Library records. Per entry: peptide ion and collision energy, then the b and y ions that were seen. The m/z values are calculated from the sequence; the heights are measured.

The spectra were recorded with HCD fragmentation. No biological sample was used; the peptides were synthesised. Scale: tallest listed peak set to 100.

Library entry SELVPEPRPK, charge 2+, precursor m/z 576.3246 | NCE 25
147.1128 1 y1
217.0819 12 b2
244.1656 1 y2
330.1660 57 b3
362.2110 10 y6²⁺
411.7452 5 y7²⁺
429.2344 22 b4
468.2873 4 y8²⁺
497.3195 7 y4
526.2871 1 b5
532.8086 1 y9²⁺
626.3621 1 y5
655.3297 1 b6
723.4148 100 y6
822.4832 6 y7
908.4836 1 b8
935.5673 3 y8

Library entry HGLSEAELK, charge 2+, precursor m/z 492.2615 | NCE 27
147.1128 58 y1
195.0876 54 b2
260.1969 100 y2
262.6268 1 b5²⁺
298.1454 3 b6²⁺
308.1717 19 b3
362.6667 5 b7²⁺
389.2395 5 y3
395.2037 4 b4
419.2087 1 b8²⁺
460.2766 16 y4
524.2463 18 b5
589.3192 3 y5
595.2834 20 b6
676.3512 20 y6
724.3260 96 b7
789.4352 25 y7
837.4101 30 b8
846.4567 72 y8

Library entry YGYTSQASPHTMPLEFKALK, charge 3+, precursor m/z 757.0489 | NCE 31
147.1128 21 y1
221.0921 83 b2
260.1969 20 y2
331.2340 39 y3
384.1554 32 b3
459.3289 18 y4
473.2920 10 y8²⁺
485.2031 16 b4
546.7409 4 b10²⁺
572.2351 5 b5
597.2647 4 b11²⁺
606.3973 21 y5
657.8655 31 y11²⁺
706.3920 53 y12²⁺
735.4399 9 y6
749.9080 18 y13²⁺
771.3308 3 b7
785.4265 24 y14²⁺
848.5240 4 y7
849.4558 12 y15²⁺
892.9718 75 y16²⁺
943.4957 82 y17²⁺
945.5768 100 y8
1025.0273 24 y18²⁺
1053.5381 52 y19²⁺
1076.6173 30 y9
1177.6649 36 y10
1314.7239 11 y11
1411.7766 45 y12
1498.8086 10 y13
1569.8457 5 y14

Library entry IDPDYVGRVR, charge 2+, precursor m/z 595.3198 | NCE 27
175.1190 1 y1
229.1183 1 b2
274.1874 1 y2
375.2245 9 y6²⁺
430.2885 1 y3
432.7379 1 y7²⁺
481.2643 100 y8²⁺
487.3099 1 y4
538.7778 1 y9²⁺
586.3784 1 y5
604.2613 1 b5
703.3297 1 b6
749.4417 1 y6
864.4686 1 y7
916.4523 1 b8
961.5214 1 y8
1015.5208 1 b9

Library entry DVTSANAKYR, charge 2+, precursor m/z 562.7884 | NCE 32
175.1190 8 y1
215.1026 36 b2
316.1503 12 b3
326.1823 3 y5²⁺
338.1823 7 y2
361.7008 7 y6²⁺
405.2169 16 y7²⁺
455.7407 63 y8²⁺
466.2773 5 y3
505.2749 6 y9²⁺
537.3143 13 y4
651.3573 31 y5
722.3944 30 y6
809.4265 63 y7
910.4741 100 y8

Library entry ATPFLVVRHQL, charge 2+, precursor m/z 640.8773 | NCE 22
260.1605 2 y2
397.2194 3 y3
530.2973 3 b5
553.3205 4 y4
554.8349 100 y9²⁺
575.3300 14 b10²⁺
605.3588 6 y10²⁺
652.3889 6 y5
751.4573 6 y6
864.5414 3 y7
884.5353 4 b8
1011.6098 3 y8
1021.5942 3 b9
1108.6626 4 y9